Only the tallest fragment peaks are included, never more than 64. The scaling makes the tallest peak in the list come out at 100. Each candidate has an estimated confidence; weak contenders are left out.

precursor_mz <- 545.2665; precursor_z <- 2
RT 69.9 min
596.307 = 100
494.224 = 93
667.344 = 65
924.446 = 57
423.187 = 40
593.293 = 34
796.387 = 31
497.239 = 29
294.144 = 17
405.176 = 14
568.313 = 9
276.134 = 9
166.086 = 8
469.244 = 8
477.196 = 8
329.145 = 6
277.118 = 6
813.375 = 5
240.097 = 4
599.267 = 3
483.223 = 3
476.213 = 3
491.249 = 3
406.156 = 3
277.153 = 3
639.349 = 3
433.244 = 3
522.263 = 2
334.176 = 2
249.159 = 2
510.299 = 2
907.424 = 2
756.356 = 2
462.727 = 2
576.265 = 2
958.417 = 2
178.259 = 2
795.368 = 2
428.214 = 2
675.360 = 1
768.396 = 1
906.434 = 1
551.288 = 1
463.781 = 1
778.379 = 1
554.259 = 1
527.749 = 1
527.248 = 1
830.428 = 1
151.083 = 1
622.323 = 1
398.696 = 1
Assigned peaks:
166.086 → y1 +F
294.144 → y2 +Q
423.187 → y3 +E
494.224 → y4 +A
593.293 → y5 +V
756.356 → y6 +Y
813.375 → y7 +G
277.153 → b2 +IY
334.176 → b3 +G
497.239 → b4 +Y
596.307 → b5 +V
667.344 → b6 +A
796.387 → b7 +E
924.446 → b8 +Q
276.134 → y2-H2O
277.118 → y2-NH3
405.176 → y3-H2O
406.156 → y3-NH3
476.213 → y4-H2O
477.196 → y4-NH3
576.265 → y5-NH3
795.368 → y7-H2O
778.379 → b7-H2O
906.434 → b8-H2O
907.424 → b8-NH3
249.159 → a2
469.244 → a4
568.313 → a5
639.349 → a6
768.396 → a7
329.145 → AEQ internal
428.214 → VAEQ internal
483.223 → YGYV internal
Peptide: IYGYVAEQF
Match confidence: near certain
PTMs: none
Bonds covered: 7 of 8
Protein match: Signal peptidase complex subunit 1 (SPCS1, Q9Y6A9)
Location: 104-112
Taxon: Homo sapiens

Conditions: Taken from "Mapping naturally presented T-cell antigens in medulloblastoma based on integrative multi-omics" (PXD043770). The sample under study is from Homo sapiens. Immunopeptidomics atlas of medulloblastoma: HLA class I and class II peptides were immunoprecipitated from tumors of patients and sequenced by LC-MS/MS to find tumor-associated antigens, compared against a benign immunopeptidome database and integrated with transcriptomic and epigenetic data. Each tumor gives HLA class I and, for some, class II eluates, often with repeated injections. Sample conditions: material: brain tumor tissue; clinical group: medulloblastoma; extract: HLA class I immunoprecipitation (W6/32). The peptides were analyzed without enzymatic digestion. How were the spectra acquired? On Orbitrap Fusion Lumos, using CID.